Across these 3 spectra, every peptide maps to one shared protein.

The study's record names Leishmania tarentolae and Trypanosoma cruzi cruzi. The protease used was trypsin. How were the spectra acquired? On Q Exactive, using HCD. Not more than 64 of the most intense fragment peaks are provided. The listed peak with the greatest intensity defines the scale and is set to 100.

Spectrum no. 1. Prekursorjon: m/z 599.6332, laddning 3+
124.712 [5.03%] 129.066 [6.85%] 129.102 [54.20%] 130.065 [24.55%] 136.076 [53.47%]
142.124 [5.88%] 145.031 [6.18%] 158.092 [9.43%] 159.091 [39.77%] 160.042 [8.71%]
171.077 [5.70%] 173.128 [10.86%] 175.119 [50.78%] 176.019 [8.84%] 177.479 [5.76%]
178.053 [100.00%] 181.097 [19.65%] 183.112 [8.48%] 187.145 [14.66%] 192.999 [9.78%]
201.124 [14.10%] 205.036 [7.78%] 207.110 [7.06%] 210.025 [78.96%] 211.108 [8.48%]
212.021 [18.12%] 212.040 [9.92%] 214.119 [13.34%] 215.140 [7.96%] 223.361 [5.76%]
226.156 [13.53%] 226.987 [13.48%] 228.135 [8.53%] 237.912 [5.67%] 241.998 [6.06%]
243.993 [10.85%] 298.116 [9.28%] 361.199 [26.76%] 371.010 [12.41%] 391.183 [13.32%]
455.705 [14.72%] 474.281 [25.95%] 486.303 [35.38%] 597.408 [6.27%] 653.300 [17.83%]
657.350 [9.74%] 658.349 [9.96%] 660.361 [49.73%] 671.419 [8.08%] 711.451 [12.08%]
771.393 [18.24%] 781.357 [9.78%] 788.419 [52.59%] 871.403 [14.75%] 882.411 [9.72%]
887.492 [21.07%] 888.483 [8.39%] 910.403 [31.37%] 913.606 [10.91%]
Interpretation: HRETEQEVQWLWR
Assignment confidence: 0.99
Fragment annotation:
- 175.119: y1
- 361.199: y2
- 474.281: y3
- 660.361: y4
- 788.419: y5
- 887.492: y6
- 653.300: b5
- 781.357: b6
- 391.183: b6^2+
- 910.403: b7
- 455.705: b7^2+
- 158.092: y1-17
- 771.393: y5-17
- 882.411: a7
- 159.091: imm. W

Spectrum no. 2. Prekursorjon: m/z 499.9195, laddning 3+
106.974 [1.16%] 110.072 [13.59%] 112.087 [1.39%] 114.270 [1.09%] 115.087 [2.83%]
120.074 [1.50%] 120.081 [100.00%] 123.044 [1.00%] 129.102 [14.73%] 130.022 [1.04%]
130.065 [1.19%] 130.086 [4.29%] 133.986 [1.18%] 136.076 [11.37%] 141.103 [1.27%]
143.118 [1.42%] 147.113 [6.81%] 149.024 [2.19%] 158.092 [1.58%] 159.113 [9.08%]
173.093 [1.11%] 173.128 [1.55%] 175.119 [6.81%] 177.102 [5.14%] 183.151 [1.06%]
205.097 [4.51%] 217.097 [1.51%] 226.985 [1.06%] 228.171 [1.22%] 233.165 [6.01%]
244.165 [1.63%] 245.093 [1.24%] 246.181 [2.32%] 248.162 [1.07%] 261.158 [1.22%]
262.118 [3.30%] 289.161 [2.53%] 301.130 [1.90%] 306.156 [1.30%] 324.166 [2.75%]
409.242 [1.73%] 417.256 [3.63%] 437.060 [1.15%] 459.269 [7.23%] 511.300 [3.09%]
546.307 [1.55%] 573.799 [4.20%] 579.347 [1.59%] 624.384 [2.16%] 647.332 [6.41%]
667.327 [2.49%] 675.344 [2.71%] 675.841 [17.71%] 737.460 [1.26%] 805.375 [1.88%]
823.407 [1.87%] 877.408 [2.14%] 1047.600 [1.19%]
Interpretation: FGFLRSDEEKNR
Assignment confidence: 0.99
Fragment annotation:
- 175.119: y1
- 289.161: y2
- 417.256: y3
- 546.307: y4
- 675.344: y5
- 877.408: y7
- 573.799: y9^2+
- 647.332: y10^2+
- 675.841: y11^2+
- 205.097: b2
- 823.407: b7
- 158.092: y1-17
- 667.327: y11-17^2+
- 177.102: a2
- 324.166: a3
- 233.165: int. FL-28
- 261.158: int. FL
- 112.087: imm. R-17
- 120.081: imm. F

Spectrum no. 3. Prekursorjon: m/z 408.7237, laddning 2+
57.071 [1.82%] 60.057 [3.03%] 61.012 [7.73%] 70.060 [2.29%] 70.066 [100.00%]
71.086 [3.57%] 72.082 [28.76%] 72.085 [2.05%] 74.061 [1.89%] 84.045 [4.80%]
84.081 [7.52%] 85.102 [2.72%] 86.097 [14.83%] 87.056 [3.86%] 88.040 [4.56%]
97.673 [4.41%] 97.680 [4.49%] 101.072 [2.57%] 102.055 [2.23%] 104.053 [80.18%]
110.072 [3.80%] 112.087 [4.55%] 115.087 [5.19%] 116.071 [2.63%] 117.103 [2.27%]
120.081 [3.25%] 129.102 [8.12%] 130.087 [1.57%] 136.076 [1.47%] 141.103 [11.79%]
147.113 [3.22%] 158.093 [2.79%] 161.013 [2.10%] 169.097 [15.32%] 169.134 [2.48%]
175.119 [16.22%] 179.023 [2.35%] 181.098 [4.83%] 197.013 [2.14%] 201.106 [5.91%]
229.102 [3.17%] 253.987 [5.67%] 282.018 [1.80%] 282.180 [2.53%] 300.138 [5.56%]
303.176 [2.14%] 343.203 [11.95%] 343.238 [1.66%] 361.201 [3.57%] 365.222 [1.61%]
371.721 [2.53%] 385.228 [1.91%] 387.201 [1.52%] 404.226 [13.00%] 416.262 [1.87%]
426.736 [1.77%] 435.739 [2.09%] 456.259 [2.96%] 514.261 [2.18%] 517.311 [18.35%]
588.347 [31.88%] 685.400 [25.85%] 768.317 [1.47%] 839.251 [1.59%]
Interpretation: MPALTQR
Assignment confidence: 0.99
Fragment annotation:
- 175.119: y1
- 303.176: y2
- 404.226: y3
- 517.311: y4
- 588.347: y5
- 685.400: y6
- 343.203: y6^2+
- 229.102: b2
- 300.138: b3
- 158.093: y1-17
- 387.201: y3-17
- 201.106: a2
- 141.103: int. PA-28
- 169.097: int. PA
- 282.180: int. PAL
- 70.066: imm. P
- 74.061: imm. T
- 84.045: imm. Q-17
- 86.097: imm. L/I
- 101.072: imm. Q
- 104.053: imm. M
- 112.087: imm. R-17

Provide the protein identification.
SET domain-containing protein (LtaPh_0914400, A0A640K9U0, Leishmania tarentolae).

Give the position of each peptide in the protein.
MPALTQR (250-256), HRETEQEVQWLWR (487-499), FGFLRSDEEKNR (500-511).

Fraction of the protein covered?
Covered residues: 32/574 (6%).